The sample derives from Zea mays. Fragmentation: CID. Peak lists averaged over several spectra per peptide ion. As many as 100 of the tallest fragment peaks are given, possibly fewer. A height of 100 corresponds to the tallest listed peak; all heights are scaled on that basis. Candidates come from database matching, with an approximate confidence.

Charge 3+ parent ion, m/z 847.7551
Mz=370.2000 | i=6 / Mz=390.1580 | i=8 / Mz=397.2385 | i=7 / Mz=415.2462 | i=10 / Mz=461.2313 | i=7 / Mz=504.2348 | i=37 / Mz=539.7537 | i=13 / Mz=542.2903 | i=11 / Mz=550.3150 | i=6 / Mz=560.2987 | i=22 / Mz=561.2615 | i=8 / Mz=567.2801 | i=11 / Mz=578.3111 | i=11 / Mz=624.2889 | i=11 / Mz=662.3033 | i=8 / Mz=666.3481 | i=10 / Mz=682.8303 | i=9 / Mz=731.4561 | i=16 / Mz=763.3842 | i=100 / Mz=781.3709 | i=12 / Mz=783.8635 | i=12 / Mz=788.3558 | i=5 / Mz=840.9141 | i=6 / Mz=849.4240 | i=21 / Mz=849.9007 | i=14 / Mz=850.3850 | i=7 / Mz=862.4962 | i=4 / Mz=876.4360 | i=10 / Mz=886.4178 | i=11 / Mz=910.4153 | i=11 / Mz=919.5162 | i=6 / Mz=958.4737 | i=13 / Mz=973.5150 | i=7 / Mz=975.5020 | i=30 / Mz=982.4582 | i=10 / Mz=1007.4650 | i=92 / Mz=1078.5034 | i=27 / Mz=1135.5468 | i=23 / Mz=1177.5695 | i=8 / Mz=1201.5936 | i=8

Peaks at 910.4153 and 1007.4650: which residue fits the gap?
It works out to 97.0497, which fits proline (P) (residue mass 97.0528).

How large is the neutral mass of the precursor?
2540.243 Da, obtained as 3 × (m/z − 1.00728).

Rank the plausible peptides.
VTITYPSNVPEYVAPEDVYGTAR
Certainty: 0.99

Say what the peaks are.
1007.4650 = y9 | 504.2348 = y9(2+) | 975.5020 = b9 | 1078.5034 = y10 | 560.2987 = b5-H2O | 539.7537 = y10(2+) | 958.4737 = b9-NH3 | 783.8635 = y14(2+) | 781.3709 = y7 | 578.3111 = b5 | 567.2801 = y5 | 910.4153 = y8 | 624.2889 = int(PSNVPE) | 982.4582 = y18(2+) | 876.4360 = b8 | 666.3481 = y6 | 415.2462 = b4 | 390.1580 = int(PEY) | 662.3033 = y12-NH3(2+) | 1177.5695 = y11 | 1201.5936 = b11 | 397.2385 = b4-H2O | 550.3150 = a5

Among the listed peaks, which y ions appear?
y5, y6, y7, y8, y9, y10, y11, y14 and y18.